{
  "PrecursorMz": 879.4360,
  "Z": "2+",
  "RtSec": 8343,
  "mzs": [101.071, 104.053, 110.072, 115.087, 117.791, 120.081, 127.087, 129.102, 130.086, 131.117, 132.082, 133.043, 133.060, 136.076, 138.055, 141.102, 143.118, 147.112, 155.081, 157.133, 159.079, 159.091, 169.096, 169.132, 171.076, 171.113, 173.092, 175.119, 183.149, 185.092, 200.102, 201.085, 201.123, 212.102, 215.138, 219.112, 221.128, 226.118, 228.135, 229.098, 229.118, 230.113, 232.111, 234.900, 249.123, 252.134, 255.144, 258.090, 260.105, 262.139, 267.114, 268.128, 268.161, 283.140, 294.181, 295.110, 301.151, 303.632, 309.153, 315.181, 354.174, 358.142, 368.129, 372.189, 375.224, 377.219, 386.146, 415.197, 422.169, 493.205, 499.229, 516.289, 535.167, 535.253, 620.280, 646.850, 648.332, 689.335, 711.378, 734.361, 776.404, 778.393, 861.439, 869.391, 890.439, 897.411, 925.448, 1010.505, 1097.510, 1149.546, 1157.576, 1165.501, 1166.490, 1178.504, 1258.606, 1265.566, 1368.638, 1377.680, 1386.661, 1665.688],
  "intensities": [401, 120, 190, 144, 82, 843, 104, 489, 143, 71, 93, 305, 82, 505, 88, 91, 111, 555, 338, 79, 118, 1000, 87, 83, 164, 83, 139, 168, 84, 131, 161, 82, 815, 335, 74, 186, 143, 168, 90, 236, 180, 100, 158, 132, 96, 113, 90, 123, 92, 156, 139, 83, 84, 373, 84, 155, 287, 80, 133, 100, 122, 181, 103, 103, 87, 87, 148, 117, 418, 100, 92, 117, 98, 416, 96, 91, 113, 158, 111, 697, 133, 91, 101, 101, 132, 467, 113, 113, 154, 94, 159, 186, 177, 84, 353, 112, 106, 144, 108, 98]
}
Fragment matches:
147.11 y1 +K
377.22 y3 +VM
734.36 y6 +PME
897.41 y7 +Y
1010.51 y8 +I
1157.58 y9 +F
1258.61 y10 +T
1386.66 y11 +Q
200.10 b3 +AGA
301.15 b4 +T
372.19 b5 +A
861.44 b9
129.10 y1-H2O
130.09 y1-NH3
620.28 y5-NH3
283.14 b4-H2O
354.17 b5-H2O
101.07 a2
212.10 GAT-H2O internal
230.11 GAT internal
358.14 PME internal
104.05 immonium M
120.08 immonium F
136.08 immonium Y
Best candidate: AGATAQTFIYPMEVMK
Chance of being right: 0.99
Alternatives: n/a
Formula: C79H124N18O23S2
Explained intensity: 37%
Bonds covered: 10 of 15
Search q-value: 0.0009
Taxon: Homo sapiens

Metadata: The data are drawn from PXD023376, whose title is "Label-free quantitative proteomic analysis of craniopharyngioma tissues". Sample species: Homo sapiens. Label-free proteomic comparison of the two craniopharyngioma subtypes, adamantinomatous (ACP) and papillary (PCP), using frozen tumor tissue. Six ACP and six PCP tumors were each analysed by single-run LC-MS/MS to find subtype-associated protein changes. Recorded for this sample: material: tumor tissue; clinical group: papillary craniopharyngioma. Protein cleavage by trypsin. Instrument used: Q Exactive Plus. Fragmentation used: HCD.